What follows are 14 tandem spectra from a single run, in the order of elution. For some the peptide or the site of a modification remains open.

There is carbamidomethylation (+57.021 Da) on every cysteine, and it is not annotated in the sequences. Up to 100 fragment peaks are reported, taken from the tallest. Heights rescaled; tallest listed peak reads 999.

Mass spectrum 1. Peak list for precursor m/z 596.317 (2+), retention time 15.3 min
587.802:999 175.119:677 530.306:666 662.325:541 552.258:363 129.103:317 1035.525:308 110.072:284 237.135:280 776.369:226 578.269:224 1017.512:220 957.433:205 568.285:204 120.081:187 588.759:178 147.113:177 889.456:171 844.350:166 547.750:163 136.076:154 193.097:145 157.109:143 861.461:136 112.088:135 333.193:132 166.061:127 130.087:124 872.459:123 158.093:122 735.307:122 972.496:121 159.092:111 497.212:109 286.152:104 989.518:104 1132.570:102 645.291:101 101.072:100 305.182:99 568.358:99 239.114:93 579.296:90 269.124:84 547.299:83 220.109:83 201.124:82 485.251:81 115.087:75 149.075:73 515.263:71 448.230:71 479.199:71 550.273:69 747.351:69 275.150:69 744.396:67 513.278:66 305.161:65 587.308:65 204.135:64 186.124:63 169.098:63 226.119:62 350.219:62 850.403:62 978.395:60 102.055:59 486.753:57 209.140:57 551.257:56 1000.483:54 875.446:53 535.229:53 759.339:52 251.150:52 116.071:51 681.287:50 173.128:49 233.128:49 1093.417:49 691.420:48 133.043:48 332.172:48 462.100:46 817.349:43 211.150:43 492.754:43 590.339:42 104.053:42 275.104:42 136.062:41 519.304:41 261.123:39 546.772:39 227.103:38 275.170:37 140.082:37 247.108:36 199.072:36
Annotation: 175.119 -> y1 +R; 530.306 -> y4 +NLQ; 744.396 -> y6 +VD; 872.459 -> y7 +Q; 1035.525 -> y8 +Y; 448.230 -> b3 +RYQ; 547.299 -> b4 +V; 662.325 -> b5 +D; 776.369 -> b6 +N; 889.456 -> b7 +L; 1017.512 -> b8 +Q; 157.109 -> y1-H2O; 158.093 -> y1-NH3; 286.152 -> y2-NH3; 513.278 -> y4-NH3; 759.339 -> b6-NH3; 1000.483 -> b8-NH3; 519.304 -> a4; 861.461 -> a7; 989.518 -> a8; 587.308 -> p-H2O++; 587.802 -> p-NH3++; 101.072 -> imm(Q); 112.088 -> imm(R-NH3); 136.076 -> imm(Y)
Proposed sequence: RYQVDNLQR
Conf.: confident, 99%

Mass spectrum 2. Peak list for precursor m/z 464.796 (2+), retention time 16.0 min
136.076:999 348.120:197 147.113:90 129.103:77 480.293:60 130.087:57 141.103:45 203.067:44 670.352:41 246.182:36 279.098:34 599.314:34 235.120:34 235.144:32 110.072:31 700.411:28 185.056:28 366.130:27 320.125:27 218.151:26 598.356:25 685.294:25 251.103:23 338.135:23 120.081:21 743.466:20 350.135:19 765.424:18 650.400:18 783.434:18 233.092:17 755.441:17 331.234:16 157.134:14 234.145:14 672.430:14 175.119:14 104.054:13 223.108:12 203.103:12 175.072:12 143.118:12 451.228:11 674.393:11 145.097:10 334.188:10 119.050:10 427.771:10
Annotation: 147.113 -> y1 +K; 218.151 -> y2 +A; 331.234 -> y3 +L; 598.356 -> b5; 129.103 -> y1-H2O; 130.087 -> y1-NH3
Proposed sequence: QLKVELAK
Conf.: doubtful, 30%
Alternative assignments: KAVALDIAK - doubtful, 5%; anything else - leaning, 65%
More than one sequence is compatible with the scan.

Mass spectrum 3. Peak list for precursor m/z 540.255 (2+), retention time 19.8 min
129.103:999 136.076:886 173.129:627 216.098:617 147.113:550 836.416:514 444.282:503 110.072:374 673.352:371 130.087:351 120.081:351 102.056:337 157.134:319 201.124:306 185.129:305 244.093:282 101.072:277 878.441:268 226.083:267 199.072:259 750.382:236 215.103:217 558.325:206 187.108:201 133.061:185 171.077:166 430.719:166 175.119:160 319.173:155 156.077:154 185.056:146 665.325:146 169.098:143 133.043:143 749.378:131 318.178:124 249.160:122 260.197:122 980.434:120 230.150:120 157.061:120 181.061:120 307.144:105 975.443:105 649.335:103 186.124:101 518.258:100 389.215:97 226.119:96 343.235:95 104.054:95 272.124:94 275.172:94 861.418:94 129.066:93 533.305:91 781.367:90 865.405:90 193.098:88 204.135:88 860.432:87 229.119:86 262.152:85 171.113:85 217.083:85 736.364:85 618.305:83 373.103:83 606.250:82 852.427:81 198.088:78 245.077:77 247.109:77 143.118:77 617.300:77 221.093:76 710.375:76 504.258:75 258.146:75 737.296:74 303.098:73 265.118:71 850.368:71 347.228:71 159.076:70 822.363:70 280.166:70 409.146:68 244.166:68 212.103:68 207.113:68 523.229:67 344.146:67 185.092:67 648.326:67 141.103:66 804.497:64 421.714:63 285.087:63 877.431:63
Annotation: 147.113 -> y1 +K; 204.135 -> y2 +G; 275.172 -> y3 +A; 389.215 -> y4 +N; 518.258 -> y5 +E; 665.325 -> y6 +F; 736.364 -> y7 +A; 865.405 -> y8 +E; 980.434 -> y9 +D; 215.103 -> b2 +VD; 344.146 -> b3 +E; 129.103 -> y1-H2O; 130.087 -> y1-NH3; 186.124 -> y2-H2O; 258.146 -> y3-NH3; 187.108 -> a2; 102.056 -> imm(E); 120.081 -> imm(F)
Proposed sequence: VDEAFENAGK
Conf.: confident, 99%

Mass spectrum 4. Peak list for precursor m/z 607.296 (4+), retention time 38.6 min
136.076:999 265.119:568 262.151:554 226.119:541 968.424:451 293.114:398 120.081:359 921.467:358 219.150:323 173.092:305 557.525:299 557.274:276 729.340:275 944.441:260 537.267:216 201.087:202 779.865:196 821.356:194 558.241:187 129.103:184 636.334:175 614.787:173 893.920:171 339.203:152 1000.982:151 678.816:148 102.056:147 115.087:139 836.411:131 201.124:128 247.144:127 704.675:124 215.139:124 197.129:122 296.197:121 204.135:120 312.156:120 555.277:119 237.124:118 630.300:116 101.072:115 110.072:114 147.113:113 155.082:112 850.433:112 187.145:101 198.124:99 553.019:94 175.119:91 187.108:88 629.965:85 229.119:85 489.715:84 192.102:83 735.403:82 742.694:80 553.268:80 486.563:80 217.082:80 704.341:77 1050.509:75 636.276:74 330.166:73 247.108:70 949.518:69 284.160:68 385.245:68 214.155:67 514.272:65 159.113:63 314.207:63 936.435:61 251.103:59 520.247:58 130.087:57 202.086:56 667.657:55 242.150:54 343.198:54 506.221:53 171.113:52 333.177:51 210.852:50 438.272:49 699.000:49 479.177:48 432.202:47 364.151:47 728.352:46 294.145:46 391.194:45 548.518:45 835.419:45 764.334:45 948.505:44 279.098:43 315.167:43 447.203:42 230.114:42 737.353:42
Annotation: 175.119 -> y1 +R; 262.151 -> y2 +S; 506.221 -> y4 +EN[+0.9840]; 489.715 -> y8++; 558.241 -> y9++ +H; 614.787 -> y10++ +L; 678.816 -> y11++ +Q; 729.340 -> y12++ +T; 486.563 -> y12+++; 779.865 -> y13++ +T; 520.247 -> y13+++; 836.411 -> y14++ +L; 893.920 -> y15++ +D; 944.441 -> y16++ +T; 629.965 -> y16+++; 1000.982 -> y17++ +I; 667.657 -> y17+++; 742.694 -> y19+++ +PQ; 557.274 -> y19++++; 201.087 -> b2 +AE; 737.353 -> b7-H2O; 850.433 -> b8-H2O; 173.092 -> a2; 312.156 -> int. ITD-H2O; 330.166 -> int. ITD; 339.203 -> int. PQI; 343.198 -> int. QIT; 555.277 -> int. PQITD; 101.072 -> imm(Q); 102.056 -> imm(E); 110.072 -> imm(H); 557.525 -> y19++++ M+1; 630.300 -> y16+++ M+1
Proposed sequence: AEPQITDLTTQLHNSRDEN[+0.9840]SR
Conf.: fairly confident, 90%
Alternative assignments: AEPQITDLTTQLHN[+0.9840]SRDENSR - doubtful, 10%
The doubt is over which residue is modified.

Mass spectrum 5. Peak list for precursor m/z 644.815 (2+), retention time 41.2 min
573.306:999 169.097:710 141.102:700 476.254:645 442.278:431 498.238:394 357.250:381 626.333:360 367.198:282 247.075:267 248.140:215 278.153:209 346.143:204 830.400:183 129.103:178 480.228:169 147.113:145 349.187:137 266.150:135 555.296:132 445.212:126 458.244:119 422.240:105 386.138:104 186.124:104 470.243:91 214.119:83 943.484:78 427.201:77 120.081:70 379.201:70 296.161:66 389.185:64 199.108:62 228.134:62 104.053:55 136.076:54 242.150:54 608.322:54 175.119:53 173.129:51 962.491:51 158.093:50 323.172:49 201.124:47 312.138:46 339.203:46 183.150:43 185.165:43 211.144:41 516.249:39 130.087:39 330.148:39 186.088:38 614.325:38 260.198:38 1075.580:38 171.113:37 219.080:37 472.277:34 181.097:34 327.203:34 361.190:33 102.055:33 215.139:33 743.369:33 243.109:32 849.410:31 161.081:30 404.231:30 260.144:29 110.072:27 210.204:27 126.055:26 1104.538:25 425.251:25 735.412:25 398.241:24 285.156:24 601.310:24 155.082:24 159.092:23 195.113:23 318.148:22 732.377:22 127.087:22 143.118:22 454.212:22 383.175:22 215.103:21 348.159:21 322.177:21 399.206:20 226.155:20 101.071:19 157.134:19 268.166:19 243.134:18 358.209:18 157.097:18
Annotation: 175.119 -> y1 +R; 442.278 -> y4 +PGL; 614.325 -> y6 +GD; 743.369 -> y7 +E; 830.400 -> y8 +S; 943.484 -> y9 +I; 247.075 -> b2 +MD; 346.143 -> b3 +V; 158.093 -> y1-NH3; 425.251 -> y4-NH3; 219.080 -> a2; 318.148 -> a3; 102.055 -> imm(E); 104.053 -> imm(M)
Proposed sequence: MDVISEGDPGLR
Conf.: fairly confident, 90%

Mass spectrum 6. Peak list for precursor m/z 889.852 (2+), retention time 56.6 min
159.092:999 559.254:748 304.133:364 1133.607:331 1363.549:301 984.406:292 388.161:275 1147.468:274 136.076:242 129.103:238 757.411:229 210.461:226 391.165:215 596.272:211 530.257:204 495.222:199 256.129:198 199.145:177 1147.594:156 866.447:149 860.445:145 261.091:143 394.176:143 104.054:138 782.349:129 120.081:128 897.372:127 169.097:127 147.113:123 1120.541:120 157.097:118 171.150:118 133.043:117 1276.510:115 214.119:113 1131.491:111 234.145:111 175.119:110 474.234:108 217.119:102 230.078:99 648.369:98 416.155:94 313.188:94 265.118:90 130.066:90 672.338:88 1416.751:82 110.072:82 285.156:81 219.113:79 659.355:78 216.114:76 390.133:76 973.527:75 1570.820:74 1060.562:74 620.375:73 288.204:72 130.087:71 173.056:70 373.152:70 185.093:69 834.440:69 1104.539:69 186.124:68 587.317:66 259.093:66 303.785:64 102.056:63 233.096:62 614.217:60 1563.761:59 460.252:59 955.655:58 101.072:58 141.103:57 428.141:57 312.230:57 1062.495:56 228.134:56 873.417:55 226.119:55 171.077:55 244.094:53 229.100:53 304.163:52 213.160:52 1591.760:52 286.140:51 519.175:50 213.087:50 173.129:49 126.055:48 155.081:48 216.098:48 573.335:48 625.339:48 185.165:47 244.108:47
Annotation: 147.113 -> y1 +K; 234.145 -> y2 +S; 394.176 -> y3 +C; 495.222 -> y4 +T; 596.272 -> y5 +T; 782.349 -> y6 +W; 897.372 -> y7 +D; 984.406 -> y8 +S; 1147.468 -> y9 +Y; 1276.510 -> y10 +E; 1363.549 -> y11 +S; 173.056 -> b2 +DG; 230.078 -> b3 +G; 416.155 -> b4 +W; 129.103 -> y1-H2O; 130.087 -> y1-NH3; 217.119 -> y2-NH3; 614.217 -> b6-H2O; 388.161 -> a4; 102.056 -> imm(E); 133.043 -> imm(C(cam)); 136.076 -> imm(Y); 159.092 -> imm(W)
Proposed sequence: DGGWSEYSDWTTCSK
Conf.: confident, 99%

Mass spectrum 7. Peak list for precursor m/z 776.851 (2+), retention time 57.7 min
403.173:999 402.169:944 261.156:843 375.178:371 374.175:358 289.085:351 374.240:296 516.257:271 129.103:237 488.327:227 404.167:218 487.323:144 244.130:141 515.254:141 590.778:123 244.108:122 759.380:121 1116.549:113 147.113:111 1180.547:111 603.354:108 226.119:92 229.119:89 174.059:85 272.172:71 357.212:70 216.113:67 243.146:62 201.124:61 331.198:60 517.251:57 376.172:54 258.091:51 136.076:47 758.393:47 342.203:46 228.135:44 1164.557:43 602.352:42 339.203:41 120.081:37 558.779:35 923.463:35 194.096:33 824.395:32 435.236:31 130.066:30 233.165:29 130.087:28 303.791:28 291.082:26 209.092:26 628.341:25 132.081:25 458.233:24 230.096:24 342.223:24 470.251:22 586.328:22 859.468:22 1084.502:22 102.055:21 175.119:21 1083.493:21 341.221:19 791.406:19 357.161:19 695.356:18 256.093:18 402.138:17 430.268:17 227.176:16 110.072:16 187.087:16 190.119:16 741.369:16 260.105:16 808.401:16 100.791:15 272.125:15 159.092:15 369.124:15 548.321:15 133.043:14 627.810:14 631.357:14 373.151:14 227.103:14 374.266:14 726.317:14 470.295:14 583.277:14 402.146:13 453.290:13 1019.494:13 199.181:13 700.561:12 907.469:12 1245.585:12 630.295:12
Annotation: 175.119 -> y1 +R; 272.172 -> y2 +P; 435.236 -> y3 +Y; 548.321 -> y4 +L; 695.356 -> y5 +M[+15.9949]; 824.395 -> y6 +E; 923.463 -> y7 +V; 1083.493 -> y8 +C; 1180.547 -> y9 +P; 590.778 -> y9++; 244.108 -> b2 +GW; 373.151 -> b3 +E; 631.357 -> y5-CH4SO; 859.468 -> y7-CH4SO; 1019.494 -> y8-CH4SO; 1116.549 -> y9-CH4SO; 558.779 -> y9-CH4SO++; 216.113 -> a2; 102.055 -> imm(E); 133.043 -> imm(C(cam)); 136.076 -> imm(Y); 159.092 -> imm(W); 1084.502 -> y8 M+1
Proposed sequence: GWEPCVEM[+15.9949]LYPR
Conf.: fairly confident, 90%

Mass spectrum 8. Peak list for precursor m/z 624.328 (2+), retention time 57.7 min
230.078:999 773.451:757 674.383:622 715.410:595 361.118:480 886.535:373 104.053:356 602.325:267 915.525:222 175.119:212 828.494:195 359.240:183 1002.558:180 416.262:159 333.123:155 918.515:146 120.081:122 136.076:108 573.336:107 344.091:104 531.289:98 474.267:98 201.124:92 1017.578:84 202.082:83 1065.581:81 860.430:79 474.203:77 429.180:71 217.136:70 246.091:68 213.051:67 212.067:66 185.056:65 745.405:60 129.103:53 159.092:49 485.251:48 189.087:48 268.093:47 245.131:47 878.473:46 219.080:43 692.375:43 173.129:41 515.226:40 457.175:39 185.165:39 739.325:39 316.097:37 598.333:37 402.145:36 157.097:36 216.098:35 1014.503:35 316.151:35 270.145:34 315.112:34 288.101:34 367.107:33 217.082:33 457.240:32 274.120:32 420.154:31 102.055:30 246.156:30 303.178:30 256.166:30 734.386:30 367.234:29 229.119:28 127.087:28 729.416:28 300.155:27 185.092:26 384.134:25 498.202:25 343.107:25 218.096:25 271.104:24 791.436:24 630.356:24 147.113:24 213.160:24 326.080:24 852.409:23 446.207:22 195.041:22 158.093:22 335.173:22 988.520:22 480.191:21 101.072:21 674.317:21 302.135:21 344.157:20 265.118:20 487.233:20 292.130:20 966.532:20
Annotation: 175.119 -> y1 +R; 246.156 -> y2 +A; 359.240 -> y3 +L; 474.267 -> y4 +D; 573.336 -> y5 +V; 674.383 -> y6 +T; 773.451 -> y7 +V; 886.535 -> y8 +L; 1017.578 -> y9 +M; 230.078 -> b2 +DN; 361.118 -> b3 +M; 474.203 -> b4 +L; 674.317 -> b6 +VT; 158.093 -> y1-NH3; 457.240 -> y4-NH3; 212.067 -> b2-H2O; 213.051 -> b2-NH3; 343.107 -> b3-H2O; 344.091 -> b3-NH3; 457.175 -> b4-NH3; 202.082 -> a2; 333.123 -> a3; 446.207 -> a4; 173.129 -> int. VT-CO; 185.165 -> int. LV-CO; 201.124 -> int. VT; 213.160 -> int. LV; 217.136 -> int. ML-CO; 218.096 -> int. NM-CO; 229.119 -> int. DL; 245.131 -> int. ML; 246.091 -> int. NM; 300.155 -> int. DLA; 316.151 -> int. TVD; 104.053 -> imm(M)
Proposed sequence: DNMLVTVDLAR isolated at M+1
Conf.: confident, 99%

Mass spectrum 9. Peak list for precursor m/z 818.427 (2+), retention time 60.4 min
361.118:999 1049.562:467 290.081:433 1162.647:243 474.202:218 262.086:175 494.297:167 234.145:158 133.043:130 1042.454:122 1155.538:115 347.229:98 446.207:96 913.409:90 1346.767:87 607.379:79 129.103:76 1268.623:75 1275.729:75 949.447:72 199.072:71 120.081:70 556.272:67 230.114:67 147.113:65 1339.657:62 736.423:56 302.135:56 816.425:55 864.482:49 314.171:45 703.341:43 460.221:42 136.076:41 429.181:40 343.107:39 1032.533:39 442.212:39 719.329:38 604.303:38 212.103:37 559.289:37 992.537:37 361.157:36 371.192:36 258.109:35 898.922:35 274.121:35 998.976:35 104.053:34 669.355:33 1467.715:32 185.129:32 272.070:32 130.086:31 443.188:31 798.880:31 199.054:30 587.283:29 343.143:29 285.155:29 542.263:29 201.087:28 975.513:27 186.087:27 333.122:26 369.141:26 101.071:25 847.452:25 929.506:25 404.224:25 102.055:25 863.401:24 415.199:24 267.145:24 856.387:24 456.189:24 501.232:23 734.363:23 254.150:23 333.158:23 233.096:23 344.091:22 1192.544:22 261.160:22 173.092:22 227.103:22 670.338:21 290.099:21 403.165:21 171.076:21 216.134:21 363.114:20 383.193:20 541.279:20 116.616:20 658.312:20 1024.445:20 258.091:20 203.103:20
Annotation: 147.113 -> y1 +K; 234.145 -> y2 +S; 347.229 -> y3 +L; 494.297 -> y4 +F; 607.379 -> y5 +L; 736.423 -> y6 +E; 864.482 -> y7 +Q; 992.537 -> y8 +Q; 1049.562 -> y9 +G; 1162.647 -> y10 +L; 1275.729 -> y11 +L; 1346.767 -> y12 +A; 290.081 -> b2 +CE; 361.118 -> b3 +A; 474.202 -> b4 +L; 587.283 -> b5 +L; 129.103 -> y1-H2O; 130.086 -> y1-NH3; 216.134 -> y2-H2O; 847.452 -> y7-NH3; 975.513 -> y8-NH3; 1032.533 -> y9-NH3; 272.070 -> b2-H2O; 343.107 -> b3-H2O; 456.189 -> b4-H2O; 133.043 -> a1; 262.086 -> a2; 333.122 -> a3; 446.207 -> a4; 559.289 -> a5; 173.092 -> int. EA-CO; 185.129 -> int. AL; 186.087 -> int. GQ; 201.087 -> int. EA; 230.114 -> int. QE-CO; 258.109 -> int. QE; 261.160 -> int. LF; 314.171 -> int. EAL; 371.192 -> int. QEL; 443.188 -> int. GQQE; 101.071 -> imm(Q); 102.055 -> imm(E); 120.081 -> imm(F)
Proposed sequence: CEALLGQQELFLSK
Conf.: confident, 99%

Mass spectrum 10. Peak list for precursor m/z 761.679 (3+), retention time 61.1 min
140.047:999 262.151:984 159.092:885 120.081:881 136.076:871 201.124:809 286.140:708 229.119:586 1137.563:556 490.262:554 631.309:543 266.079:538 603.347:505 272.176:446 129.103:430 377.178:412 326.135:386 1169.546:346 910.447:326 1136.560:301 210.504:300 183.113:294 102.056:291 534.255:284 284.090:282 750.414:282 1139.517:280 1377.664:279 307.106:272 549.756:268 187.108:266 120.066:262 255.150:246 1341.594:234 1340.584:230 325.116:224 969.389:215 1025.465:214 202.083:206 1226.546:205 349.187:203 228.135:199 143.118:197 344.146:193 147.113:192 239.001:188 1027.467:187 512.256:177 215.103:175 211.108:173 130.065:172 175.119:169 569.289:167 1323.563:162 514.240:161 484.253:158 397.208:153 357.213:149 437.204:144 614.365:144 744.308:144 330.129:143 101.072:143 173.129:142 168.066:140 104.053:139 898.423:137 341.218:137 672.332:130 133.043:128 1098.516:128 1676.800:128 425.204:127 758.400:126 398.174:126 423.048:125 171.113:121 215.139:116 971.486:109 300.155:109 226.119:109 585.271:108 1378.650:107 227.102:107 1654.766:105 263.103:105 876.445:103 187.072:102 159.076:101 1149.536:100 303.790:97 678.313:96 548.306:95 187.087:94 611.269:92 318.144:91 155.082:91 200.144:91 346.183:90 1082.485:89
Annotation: 175.119 -> y1 +R; 262.151 -> y2 +S; 377.178 -> y3 +D; 490.262 -> y4 +L; 603.347 -> y5 +I; 750.414 -> y6 +F; 910.447 -> y7 +C; 1025.465 -> y8 +D; 1139.517 -> y9 +N; 1226.546 -> y10 +S; 1340.584 -> y11 +N; 229.119 -> b2 +EV; 344.146 -> b3 +D; 1323.563 -> y11-NH3; 211.108 -> b2-H2O; 326.135 -> b3-H2O; 425.204 -> b4-H2O; 611.269 -> b6-H2O; 102.056 -> a1; 201.124 -> a2; 286.140 -> int. VDA; 330.129 -> int. DVD; 120.081 -> imm(F); 133.043 -> imm(C(cam)); 1341.594 -> y11 M+1
Proposed sequence: EVDVDASNLNSNDCFILDSR
Conf.: confident, 99%

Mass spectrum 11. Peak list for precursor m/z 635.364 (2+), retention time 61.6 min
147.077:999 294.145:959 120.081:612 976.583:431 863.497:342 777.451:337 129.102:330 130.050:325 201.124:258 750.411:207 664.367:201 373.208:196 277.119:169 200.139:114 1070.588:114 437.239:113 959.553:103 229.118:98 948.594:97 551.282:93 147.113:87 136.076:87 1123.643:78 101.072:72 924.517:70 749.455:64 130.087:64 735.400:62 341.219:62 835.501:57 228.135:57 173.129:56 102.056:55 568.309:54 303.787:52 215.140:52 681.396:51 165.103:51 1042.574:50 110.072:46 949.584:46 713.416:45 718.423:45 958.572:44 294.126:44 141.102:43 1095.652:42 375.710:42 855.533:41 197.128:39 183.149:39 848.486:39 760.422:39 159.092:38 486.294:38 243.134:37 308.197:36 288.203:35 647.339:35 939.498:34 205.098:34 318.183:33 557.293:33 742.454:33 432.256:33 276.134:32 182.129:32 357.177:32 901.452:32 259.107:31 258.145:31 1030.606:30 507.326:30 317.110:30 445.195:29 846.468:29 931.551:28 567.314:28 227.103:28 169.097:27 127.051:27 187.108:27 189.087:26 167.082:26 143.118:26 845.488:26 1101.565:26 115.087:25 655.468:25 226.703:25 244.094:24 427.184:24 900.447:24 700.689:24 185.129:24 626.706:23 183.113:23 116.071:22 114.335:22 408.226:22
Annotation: 147.077 -> y1 +Q; 294.145 -> y2 +F; 1070.588 -> y9; 200.139 -> b2 +KA; 507.326 -> b5 +PPL; 750.411 -> b7 +EN; 375.710 -> b7++; 863.497 -> b8 +L; 432.256 -> b8++; 976.583 -> b9 +I; 1123.643 -> b10 +F; 130.050 -> y1-NH3; 276.134 -> y2-H2O; 277.119 -> y2-NH3; 182.129 -> b2-H2O; 183.113 -> b2-NH3; 845.488 -> b8-H2O; 846.468 -> b8-NH3; 958.572 -> b9-H2O; 959.553 -> b9-NH3; 835.501 -> a8; 1095.652 -> a10; 141.102 -> int. AP-CO; 169.097 -> int. AP; 215.140 -> int. LE-CO; 228.135 -> int. NL; 243.134 -> int. LE; 244.094 -> int. EN; 308.197 -> int. PPL; 341.219 -> int. NLI; 357.177 -> int. LEN; 437.239 -> int. PPLE; 551.282 -> int. PPLEN; 567.314 -> int. PLENL; 664.367 -> int. PPLENL; 101.072 -> imm(Q); 102.056 -> imm(E); 120.081 -> imm(F)
Proposed sequence: KAPPLENLIFQ
Conf.: confident, 99%

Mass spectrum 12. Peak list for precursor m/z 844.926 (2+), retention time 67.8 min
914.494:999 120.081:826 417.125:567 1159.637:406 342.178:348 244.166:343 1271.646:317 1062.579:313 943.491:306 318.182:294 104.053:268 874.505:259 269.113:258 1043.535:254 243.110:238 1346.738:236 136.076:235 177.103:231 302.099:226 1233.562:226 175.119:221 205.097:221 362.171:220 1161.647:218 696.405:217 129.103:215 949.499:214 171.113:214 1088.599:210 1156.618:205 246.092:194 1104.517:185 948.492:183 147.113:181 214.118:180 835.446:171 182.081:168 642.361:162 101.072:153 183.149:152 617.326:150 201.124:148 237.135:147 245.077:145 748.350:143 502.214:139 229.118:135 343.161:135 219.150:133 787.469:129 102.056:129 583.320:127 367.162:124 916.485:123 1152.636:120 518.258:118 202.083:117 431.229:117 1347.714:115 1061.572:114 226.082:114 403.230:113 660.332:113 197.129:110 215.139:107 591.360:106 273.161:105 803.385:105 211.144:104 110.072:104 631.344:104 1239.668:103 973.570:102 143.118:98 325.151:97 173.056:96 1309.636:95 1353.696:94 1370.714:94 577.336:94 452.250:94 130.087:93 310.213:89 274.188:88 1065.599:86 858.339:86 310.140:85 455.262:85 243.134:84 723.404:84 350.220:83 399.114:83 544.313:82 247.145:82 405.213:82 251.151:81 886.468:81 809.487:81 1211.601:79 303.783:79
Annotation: 147.113 -> y1 +K; 244.166 -> y2 +P; 577.336 -> y5 +GYI; 787.469 -> y7 +PI; 874.505 -> y8 +S; 973.570 -> y9 +V; 1088.599 -> y10 +D; 1159.637 -> y11 +A; 173.056 -> b2 +DG; 302.099 -> b3 +E; 417.125 -> b4 +D; 129.103 -> y1-H2O; 130.087 -> y1-NH3; 1370.714 -> y13-NH3; 399.114 -> b4-H2O; 102.056 -> imm(E); 136.076 -> imm(Y)
Proposed sequence: DGEDLADVSPIGYIPK
Conf.: confident, 99%

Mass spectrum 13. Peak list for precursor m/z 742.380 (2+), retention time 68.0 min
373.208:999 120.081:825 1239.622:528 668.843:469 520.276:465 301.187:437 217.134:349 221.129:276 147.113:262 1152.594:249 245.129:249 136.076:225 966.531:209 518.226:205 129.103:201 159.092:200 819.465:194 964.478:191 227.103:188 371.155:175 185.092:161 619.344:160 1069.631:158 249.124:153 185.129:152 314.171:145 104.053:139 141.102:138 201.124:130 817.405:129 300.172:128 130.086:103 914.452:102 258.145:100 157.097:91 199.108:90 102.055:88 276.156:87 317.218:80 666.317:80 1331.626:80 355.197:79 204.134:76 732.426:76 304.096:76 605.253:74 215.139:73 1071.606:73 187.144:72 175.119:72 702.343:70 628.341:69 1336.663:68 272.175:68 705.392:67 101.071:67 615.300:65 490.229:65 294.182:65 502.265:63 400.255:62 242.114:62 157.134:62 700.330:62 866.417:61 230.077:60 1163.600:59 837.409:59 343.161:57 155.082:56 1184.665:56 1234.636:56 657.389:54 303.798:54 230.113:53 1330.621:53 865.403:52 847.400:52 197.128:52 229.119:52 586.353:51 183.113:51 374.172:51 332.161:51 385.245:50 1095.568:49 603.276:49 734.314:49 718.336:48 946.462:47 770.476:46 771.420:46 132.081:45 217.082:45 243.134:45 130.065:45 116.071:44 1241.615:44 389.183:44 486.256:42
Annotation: 147.113 -> y1 +K; 276.156 -> y2 +E; 373.208 -> y3 +P; 520.276 -> y4 +F; 619.344 -> y5 +V; 732.426 -> y6 +I; 819.465 -> y7 +S; 966.531 -> y8 +F; 1095.568 -> y9 +E; 1152.594 -> y10 +G; 1239.622 -> y11 +S; 1336.663 -> y12 +P; 668.843 -> y12++; 245.129 -> b2 +FP; 332.161 -> b3 +S; 389.183 -> b4 +G; 518.226 -> b5 +E; 865.403 -> b8 +FSI; 964.478 -> b9 +V; 129.103 -> y1-H2O; 130.086 -> y1-NH3; 258.145 -> y2-H2O; 355.197 -> y3-H2O; 502.265 -> y4-H2O; 734.314 -> b7-H2O; 847.400 -> b8-H2O; 946.462 -> b9-H2O; 217.134 -> a2; 490.229 -> a5; 837.409 -> a8; 157.097 -> int. PS-CO; 183.113 -> int. SI-H2O; 185.092 -> int. PS; 199.108 -> int. PE-CO; 201.124 -> int. SI; 227.103 -> int. PE; 242.114 -> int. PSG; 371.155 -> int. PSGE; 374.172 -> int. FPE; 605.253 -> int. PSGEFS; 102.055 -> imm(E); 120.081 -> imm(F)
Proposed sequence: FPSGEFSIVFPEK
Conf.: confident, 99%

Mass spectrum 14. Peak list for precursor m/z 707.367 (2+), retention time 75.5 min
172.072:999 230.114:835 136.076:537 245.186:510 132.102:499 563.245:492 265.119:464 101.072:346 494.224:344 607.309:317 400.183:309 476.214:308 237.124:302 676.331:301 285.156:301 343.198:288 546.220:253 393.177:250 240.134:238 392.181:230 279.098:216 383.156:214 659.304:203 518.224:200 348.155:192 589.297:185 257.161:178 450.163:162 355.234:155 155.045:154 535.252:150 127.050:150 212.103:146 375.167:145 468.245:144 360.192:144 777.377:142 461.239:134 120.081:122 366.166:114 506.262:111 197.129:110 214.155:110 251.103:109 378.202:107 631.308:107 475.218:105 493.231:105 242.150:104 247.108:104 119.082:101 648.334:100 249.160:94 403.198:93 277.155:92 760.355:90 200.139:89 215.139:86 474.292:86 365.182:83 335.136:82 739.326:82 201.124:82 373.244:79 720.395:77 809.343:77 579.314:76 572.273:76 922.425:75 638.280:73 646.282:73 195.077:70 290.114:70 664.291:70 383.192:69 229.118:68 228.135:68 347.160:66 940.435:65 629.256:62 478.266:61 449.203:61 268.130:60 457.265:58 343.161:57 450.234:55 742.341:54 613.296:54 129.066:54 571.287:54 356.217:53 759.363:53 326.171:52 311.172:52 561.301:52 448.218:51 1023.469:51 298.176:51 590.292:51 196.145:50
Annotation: 132.102 -> y1 +L; 245.186 -> y2 +I; 373.244 -> y3 +Q; 474.292 -> y4 +T; 172.072 -> b2 +GN; 285.156 -> b3 +I; 400.183 -> b4 +D; 563.245 -> b5 +Y; 676.331 -> b6 +I; 777.377 -> b7 +T; 940.435 -> b8 +Y; 355.234 -> y3-H2O; 356.217 -> y3-NH3; 457.265 -> y4-NH3; 720.395 -> y6-H2O; 155.045 -> b2-NH3; 268.130 -> b3-NH3; 383.156 -> b4-NH3; 546.220 -> b5-NH3; 659.304 -> b6-NH3; 759.363 -> b7-H2O; 760.355 -> b7-NH3; 922.425 -> b8-H2O; 257.161 -> a3; 535.252 -> a5; 648.334 -> a6; 343.161 -> int. NID; 343.198 -> int. TQI; 348.155 -> int. TYT-H2O; 360.192 -> int. YIT-H2O; 366.166 -> int. TYT; 375.167 -> int. YTQ-H2O; 378.202 -> int. YIT; 392.181 -> int. IDY; 393.177 -> int. YTQ; 493.231 -> int. DYIT; 494.224 -> int. TYTQ; 506.262 -> int. YTQI; 101.072 -> imm(Q); 136.076 -> imm(Y)
Proposed sequence: GNIDYITYTQIL
Conf.: confident, 99%

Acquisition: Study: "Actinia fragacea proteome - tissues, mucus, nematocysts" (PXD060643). The sample is from Actinia fragacea. Proteolysis was carried out with trypsin. The measurements used Q Exactive HF as the mass spectrometer and HCD for fragmentation.